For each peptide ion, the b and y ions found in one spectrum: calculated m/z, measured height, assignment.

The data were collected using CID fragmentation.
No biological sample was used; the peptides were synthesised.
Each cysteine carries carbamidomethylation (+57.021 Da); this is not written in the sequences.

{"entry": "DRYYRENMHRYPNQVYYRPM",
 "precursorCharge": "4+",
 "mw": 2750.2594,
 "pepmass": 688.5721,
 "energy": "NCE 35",
 "mz": [729.338, 729.339, 598.262, 623.628, 828.407, 599.274, 812.396, 566.276, 641.960, 783.692, 633.278, 934.938, 665.816, 674.983, 999.459, 877.916, 247.111, 956.466, 564.748, 835.726, 474.555, 743.867, 377.685, 561.260, 499.228, 584.284, 442.206, 1167.562, 528.909, 898.408, 403.212, 883.406, 754.363, 792.860, 272.135, 841.386, 718.676, 1011.971, 365.173, 711.328, 422.521, 1070.509, 435.199, 879.418, 1330.625, 1093.503, 1175.035, 962.437, 997.449, 496.247, 333.154, 478.737, 1077.510, 218.103, 295.140, 252.126, 1128.489, 1265.548, 1240.573, 1623.785],
 "intensity": [100, 100, 39, 37, 36, 26, 25, 24, 18, 18, 16, 15, 13, 12, 11, 11, 10, 10, 9, 9, 9, 8, 8, 8, 7, 7, 7, 6, 5, 5, 5, 4, 4, 4, 4, 4, 3, 3, 3, 3, 3, 2, 2, 2, 2, 2, 2, 1, 1, 1, 1, 1, 1, 1, 1, 1, 1, 1, 1, 1],
 "label": ["b16+++", "y5", "b4", "y14+++", "y6", "b13+++", "y12++", "y4", "b14+++", "b17+++", "b9++", "y14++", "y10++", "b15+++", "y15++", "y13++", "y2", "y7", "b8++", "b18+++", "b10+++", "y11++", "b5++", "b12+++", "b7++", "y9++", "b6++", "y9", "b11+++", "b13++", "y3", "b6", "b5", "b11++", "b2", "b12++", "y16+++", "b15++", "y5++", "b10++", "b9+++", "y8", "b3", "y19+++", "y10", "b16++", "b17++", "b14++", "b7", "y11+++", "b7+++", "y7++", "y16++", "b3++", "b6+++", "b5+++", "b8", "b9", "y18++", "y12"]}

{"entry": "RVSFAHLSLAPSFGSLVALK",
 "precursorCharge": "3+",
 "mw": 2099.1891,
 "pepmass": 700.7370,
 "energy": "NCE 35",
 "mz": [541.809, 1018.593, 509.800, 506.290, 449.748, 1089.630, 406.232, 1082.611, 349.690, 561.314, 921.540, 1289.746, 687.440, 885.489, 834.508, 545.319, 921.007, 543.386, 811.457, 1011.573, 977.549, 1202.714, 630.419, 633.851, 735.896, 770.448, 835.954, 879.501, 779.412, 898.489, 331.234, 490.277, 1402.830, 260.197, 430.302, 344.224, 707.385, 315.713, 805.967, 972.551, 256.177, 272.197, 343.209, 698.373, 461.274, 281.161],
 "intensity": [100, 82, 21, 21, 19, 16, 14, 13, 11, 7, 6, 5, 5, 5, 5, 5, 5, 4, 4, 3, 3, 3, 2, 2, 2, 2, 2, 2, 2, 2, 1, 1, 1, 1, 1, 1, 1, 1, 1, 1, 1, 1, 1, 1, 1, 1],
 "label": ["b10++", "y10", "y10++", "b9++", "b8++", "y11", "b7++", "b10", "b6++", "b5", "y9", "y13", "y7", "b17++", "y8", "y11++", "b18++", "y5", "b7", "b9", "b19++", "y12", "y6", "b12++", "b14++", "y15++", "b16++", "y17++", "b15++", "b8", "y3", "b4", "y14", "y2", "y4", "y7++", "b13++", "y6++", "y16++", "y19++", "b2", "y5++", "b3", "b6", "y9++", "b5++"]}

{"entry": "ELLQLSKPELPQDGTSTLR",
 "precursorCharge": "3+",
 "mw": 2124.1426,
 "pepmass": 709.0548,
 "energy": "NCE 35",
 "mz": [487.749, 764.902, 821.444, 885.473, 974.490, 1151.667, 657.338, 721.386, 749.379, 942.015, 634.352, 877.437, 597.361, 812.488, 544.291, 684.393, 484.277, 476.283, 577.330, 746.406, 356.218, 243.134, 576.337, 1038.583, 624.864, 389.251, 688.893, 909.540, 439.222, 608.812, 868.957, 455.274, 1087.574, 1313.670, 519.795, 825.441, 774.917, 288.203, 1216.617, 919.481, 998.557, 289.169, 1248.720, 406.747, 1376.778],
 "intensity": [100, 99, 68, 46, 33, 30, 29, 24, 21, 21, 18, 15, 14, 13, 11, 9, 7, 6, 6, 6, 5, 4, 4, 3, 3, 2, 2, 2, 2, 2, 1, 1, 1, 1, 1, 1, 1, 1, 1, 1, 1, 1, 1, 1, 1],
 "label": ["y9++", "y14++", "y15++", "y16++", "y9", "b10", "y12++", "y13++", "y7", "y17++", "y6", "y8", "b5", "b7", "y10++", "b6", "b4", "y4", "y5", "b13++", "b3", "b2", "b10++", "b9", "b11++", "y3", "b12++", "b8", "y8++", "y11++", "b16++", "b8++", "y10", "y12", "b9++", "b15++", "b14++", "y2", "y11", "b17++", "y18++", "y5++", "b11", "b7++", "b12"]}

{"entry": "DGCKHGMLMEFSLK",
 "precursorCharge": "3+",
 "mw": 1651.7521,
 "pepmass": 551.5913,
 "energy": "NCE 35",
 "mz": [754.380, 494.297, 623.340, 867.464, 450.197, 515.717, 580.238, 393.655, 596.796, 740.859, 328.134, 769.370, 528.267, 786.302, 660.844, 434.236, 653.773, 333.086, 347.229, 499.756, 1055.526, 655.262, 231.094, 377.694, 260.197, 299.624, 598.240, 312.174, 998.505, 173.056, 899.386, 461.181, 174.118, 1192.585, 1030.427, 1306.538, 1159.469],
 "intensity": [100, 54, 52, 45, 37, 34, 30, 28, 15, 14, 13, 13, 13, 13, 12, 11, 11, 10, 9, 9, 9, 8, 7, 7, 7, 6, 5, 5, 5, 3, 3, 3, 1, 1, 1, 1, 1],
 "label": ["y6", "y4", "y5", "y7", "b8++", "b9++", "b10++", "b7++", "y10++", "y12++", "b6++", "y13++", "y9++", "b7", "y11++", "y7++", "b11++", "b3", "y3", "y8++", "y9", "b6", "b4++", "y6++", "y2", "b5++", "b5", "y5++", "y8", "b2", "b8", "b4", "y3++", "y10", "b9", "b11", "b10"]}

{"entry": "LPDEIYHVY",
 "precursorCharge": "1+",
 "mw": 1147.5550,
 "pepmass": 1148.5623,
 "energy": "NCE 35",
 "mz": [967.488, 868.420, 938.425, 823.398, 581.272, 731.361, 418.208, 455.214, 694.356, 568.298, 1035.478, 326.171],
 "intensity": [100, 33, 6, 6, 5, 4, 3, 2, 2, 2, 2, 1],
 "label": ["b8", "b7", "y7", "y6", "y4", "b6", "y3", "b4", "y5", "b5", "y8", "b3"]}

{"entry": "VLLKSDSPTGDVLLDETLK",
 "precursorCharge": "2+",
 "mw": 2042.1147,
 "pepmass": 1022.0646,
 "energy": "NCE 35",
 "mz": [1387.731, 541.371, 1300.699, 915.988, 859.446, 1589.791, 930.551, 656.398, 831.482, 1502.758, 1553.842, 471.269, 1212.647, 949.012, 1113.579, 718.398, 605.314, 1438.815, 490.287, 1102.599, 743.430, 454.339, 892.470, 941.530, 1325.731, 1783.932, 1045.578, 606.827, 719.911, 972.530, 523.292, 777.425, 795.399, 1682.885, 602.327, 694.369, 1897.016, 841.946, 650.853, 551.803, 361.245, 557.293, 1203.647, 663.369, 1717.885, 326.244],
 "intensity": [100, 85, 79, 66, 55, 55, 50, 40, 40, 37, 35, 26, 25, 25, 23, 22, 20, 19, 18, 18, 17, 15, 13, 13, 13, 12, 11, 11, 11, 10, 10, 10, 9, 9, 8, 7, 7, 7, 6, 6, 5, 5, 4, 3, 2, 2],
 "label": ["y13", "b5", "y12", "y17++", "y16++", "y15", "y8", "b6", "y7", "y14", "b15", "b9++", "b12", "b18++", "b11", "y6", "y5", "b14", "y4", "y10", "b7", "b4", "b17++", "b9", "b13", "b17", "y9", "b12++", "b14++", "y18++", "y9++", "b15++", "y15++", "b16", "y11++", "y13++", "b18", "b16++", "y12++", "y10++", "y3", "b11++", "y11", "b13++", "y16", "b3"]}

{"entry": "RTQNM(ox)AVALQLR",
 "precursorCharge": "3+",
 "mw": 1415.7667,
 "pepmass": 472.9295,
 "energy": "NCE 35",
 "mz": [600.383, 409.203, 359.669, 444.721, 529.346, 718.330, 324.150, 501.263, 416.262, 699.451, 350.229, 300.695, 565.293, 288.203, 770.488, 817.398, 647.293, 621.835, 385.748, 386.215, 888.436, 500.258, 265.176, 175.119, 459.266, 516.287, 630.840, 250.632, 258.156, 580.316, 208.634, 1001.520, 1129.578, 917.524],
 "intensity": [100, 82, 36, 35, 31, 25, 25, 25, 20, 19, 11, 10, 10, 10, 7, 6, 5, 5, 4, 4, 4, 3, 3, 2, 2, 1, 1, 1, 1, 1, 1, 1, 1, 1],
 "label": ["y5", "b7++", "b6++", "b8++", "y4", "b6", "b5++", "b9++", "y3", "y6", "y6++", "y5++", "b10++", "y2", "y7", "b7", "b5", "b11++", "y7++", "b3", "b8", "b4", "y4++", "y1", "y8++", "y9++", "y11++", "b4++", "b2", "y10++", "y3++", "b9", "b10", "y8"]}

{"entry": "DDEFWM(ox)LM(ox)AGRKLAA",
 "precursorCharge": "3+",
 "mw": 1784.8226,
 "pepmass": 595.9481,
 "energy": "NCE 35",
 "mz": [713.870, 778.392, 640.336, 547.296, 360.104, 473.779, 507.172, 231.061, 417.237, 343.719, 693.251, 848.895, 558.372, 813.376, 840.287, 308.200, 835.905, 686.431, 615.394, 1100.406, 402.271, 953.371, 692.787, 756.834, 833.466, 1171.443, 946.550, 274.176, 1093.586],
 "intensity": [100, 78, 69, 27, 16, 13, 12, 12, 4, 4, 3, 3, 3, 2, 2, 2, 1, 1, 1, 1, 1, 1, 1, 1, 1, 1, 1, 1, 1],
 "label": ["y12++", "y13++", "y11++", "y10++", "b3", "y9++", "b4", "b2", "y8++", "y7++", "b5", "b14++", "y5", "b13++", "b6", "y6++", "y14++", "y7", "y6", "b8", "y4", "b7", "b11++", "b12++", "y8", "b9", "y9", "y3", "y10"]}

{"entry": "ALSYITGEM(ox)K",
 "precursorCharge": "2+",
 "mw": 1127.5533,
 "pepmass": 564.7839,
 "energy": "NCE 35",
 "mz": [944.439, 581.260, 472.723, 694.344, 480.212, 548.308, 857.407, 649.356, 435.224, 185.128, 272.160, 529.265, 423.191, 982.455, 706.377, 294.148, 835.420, 347.676, 429.207, 1057.523, 291.134],
 "intensity": [100, 80, 62, 57, 56, 37, 31, 24, 17, 13, 11, 9, 8, 8, 6, 6, 4, 1, 1, 1, 1],
 "label": ["y8", "y5", "y8++", "y6", "y4", "b5", "y7", "b6", "b4", "b2", "b3", "y9++", "y3", "b9", "b7", "y2", "b8", "y6++", "y7++", "y9", "y5++"]}

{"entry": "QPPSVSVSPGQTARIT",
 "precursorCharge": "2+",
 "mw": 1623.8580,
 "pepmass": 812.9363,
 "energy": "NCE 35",
 "mz": [930.500, 843.468, 1116.601, 700.381, 561.336, 1029.569, 753.407, 1399.754, 748.907, 389.251, 782.404, 460.288, 695.372, 746.416, 689.394, 1215.669, 608.338, 509.272, 596.304, 1236.622, 1064.537, 1302.701, 1165.585, 515.288, 936.479, 879.457, 651.854, 422.238, 1392.723, 233.150, 323.171, 410.203],
 "intensity": [100, 93, 81, 37, 27, 17, 16, 11, 8, 7, 6, 6, 5, 5, 4, 4, 2, 1, 1, 1, 1, 1, 1, 1, 1, 1, 1, 1, 1, 1, 1, 1],
 "label": ["y9", "y8", "y11", "y14++", "y5", "y10", "b15++", "y14", "y15++", "y3", "b8", "y4", "b7", "y7", "y6", "y12", "y12++", "b5", "b6", "b13", "b11", "y13", "b12", "y10++", "b10", "b9", "y13++", "y8++", "b14", "y2", "b3", "b4"]}

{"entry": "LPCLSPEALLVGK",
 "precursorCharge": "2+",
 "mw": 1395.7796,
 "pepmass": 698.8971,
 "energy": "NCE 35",
 "mz": [642.355, 826.503, 913.535, 571.291, 1026.619, 668.344, 484.259, 371.175, 1186.650, 1193.660, 593.829, 600.408, 1094.591, 981.507, 457.271, 416.287, 1250.681, 303.203, 529.371, 365.229, 797.386, 729.451, 868.423, 204.134, 211.144, 413.755, 1283.703],
 "intensity": [100, 94, 76, 24, 23, 22, 21, 20, 18, 17, 14, 11, 9, 8, 7, 7, 7, 6, 6, 5, 4, 4, 3, 2, 2, 1, 1],
 "label": ["y12++", "y8", "y9", "b5", "y10", "b6", "b4", "b3", "y11", "b11", "y11++", "y6", "b10", "b9", "y9++", "y4", "b12", "y3", "y5", "y7++", "b7", "y7", "b8", "y2", "b2", "y8++", "y12"]}

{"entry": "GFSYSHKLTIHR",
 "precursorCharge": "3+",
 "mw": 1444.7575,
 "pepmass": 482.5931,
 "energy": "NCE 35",
 "mz": [621.341, 577.825, 460.735, 526.310, 496.293, 205.097, 425.262, 452.777, 639.394, 636.330, 404.193, 384.248, 292.129, 455.193, 511.259, 320.200, 175.119, 312.178, 567.801, 263.658, 542.225, 807.378, 694.875, 679.283, 767.489, 340.145, 213.135, 920.462, 1134.594, 1021.510, 904.548],
 "intensity": [100, 26, 15, 10, 10, 7, 7, 6, 5, 5, 4, 3, 3, 3, 3, 3, 2, 2, 2, 2, 2, 2, 1, 1, 1, 1, 1, 1, 1, 1, 1],
 "label": ["y10++", "y9++", "b8++", "y4", "y8++", "b2", "y3", "y7++", "y5", "b11++", "b7++", "y6++", "b3", "b4", "b9++", "y5++", "y1", "y2", "b10++", "y4++", "b5", "b7", "y11++", "b6", "y6", "b6++", "y3++", "b8", "b10", "b9", "y7"]}